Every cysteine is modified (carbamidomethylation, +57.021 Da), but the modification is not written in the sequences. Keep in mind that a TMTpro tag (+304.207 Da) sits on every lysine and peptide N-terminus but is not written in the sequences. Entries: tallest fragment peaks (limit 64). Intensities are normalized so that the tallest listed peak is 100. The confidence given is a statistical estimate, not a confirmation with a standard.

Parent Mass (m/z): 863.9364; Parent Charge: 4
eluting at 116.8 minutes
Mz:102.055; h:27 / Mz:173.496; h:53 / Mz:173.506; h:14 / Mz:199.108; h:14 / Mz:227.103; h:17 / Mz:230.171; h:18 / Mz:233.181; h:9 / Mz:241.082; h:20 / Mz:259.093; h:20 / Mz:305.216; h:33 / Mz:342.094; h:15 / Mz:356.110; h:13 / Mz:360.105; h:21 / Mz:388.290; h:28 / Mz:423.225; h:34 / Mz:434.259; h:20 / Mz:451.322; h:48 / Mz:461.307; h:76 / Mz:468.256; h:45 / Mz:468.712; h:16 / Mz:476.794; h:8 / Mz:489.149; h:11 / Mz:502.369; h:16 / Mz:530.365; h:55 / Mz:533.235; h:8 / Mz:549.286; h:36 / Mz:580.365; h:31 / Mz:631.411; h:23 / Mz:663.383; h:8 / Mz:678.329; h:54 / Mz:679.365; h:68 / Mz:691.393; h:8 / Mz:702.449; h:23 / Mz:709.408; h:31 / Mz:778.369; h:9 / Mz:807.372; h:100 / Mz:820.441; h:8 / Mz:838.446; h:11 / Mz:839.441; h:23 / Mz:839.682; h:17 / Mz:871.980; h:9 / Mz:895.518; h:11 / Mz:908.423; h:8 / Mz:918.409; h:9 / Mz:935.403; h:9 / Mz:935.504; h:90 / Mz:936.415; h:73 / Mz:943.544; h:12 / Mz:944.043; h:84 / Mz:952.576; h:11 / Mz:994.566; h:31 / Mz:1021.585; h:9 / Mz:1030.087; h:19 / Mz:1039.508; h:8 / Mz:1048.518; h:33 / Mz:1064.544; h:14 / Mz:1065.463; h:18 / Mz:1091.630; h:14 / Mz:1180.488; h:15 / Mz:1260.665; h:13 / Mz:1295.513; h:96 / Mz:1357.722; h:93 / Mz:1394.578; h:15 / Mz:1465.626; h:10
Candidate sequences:
1. EDEEEEDDVATPKPPVEPEEEK, probability 99%
Molecular formula: C130[13C]21H237N27[15N]6O57; Theoretical neutral mass: 3451.7188 Da; Precursor mass error: -0.7 ppm; Bonds covered: 20 of 21; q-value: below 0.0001; Neutral mass: 3451.716 Da; Order not shown by the fragments: P15-V16
Assignments: 102.055 is imm. E, 199.108 is internal TP, 227.103 is internal EP, 241.082 is internal EE-H2O, 259.093 is internal EE, 305.216 is intact tag, 342.094 is internal EDD-H2O, 360.105 is internal EDD, 423.225 is internal PPVE, 434.259 is b1, 451.322 is y1, 468.256 is y5++, 489.149 is internal EEDD, 502.369 is internal PK-CO, 530.365 is internal PK, 549.286 is b2, 580.365 is y2, 631.411 is internal TPK, 663.383 is y12+++, 678.329 is b3, 679.365 is y9++, 691.393 is y3-H2O, 702.449 is internal ATPK, 709.408 is y3, 807.372 is b4, 820.441 is y4-H2O, 838.446 is y4, 895.518 is y10++, 908.423 is a5, 918.409 is b5-H2O, 935.504 is y5, 936.415 is b5, 944.043 is y11++, 952.576 is internal PKPPVE, 994.566 is y12++, 1030.087 is y13++, 1039.508 is b13-H2O++, 1048.518 is b13++, 1064.544 is y6, 1065.463 is b6, 1180.488 is b7, 1260.665 is y8, 1295.513 is b8, 1357.722 is y9, 1394.578 is b9, 1465.626 is b10

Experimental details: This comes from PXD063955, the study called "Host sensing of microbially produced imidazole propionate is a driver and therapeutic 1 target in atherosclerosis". Sample origin: Mus musculus. Protease used: trypsin. Fragmentation: HCD; instrument: Orbitrap Fusion.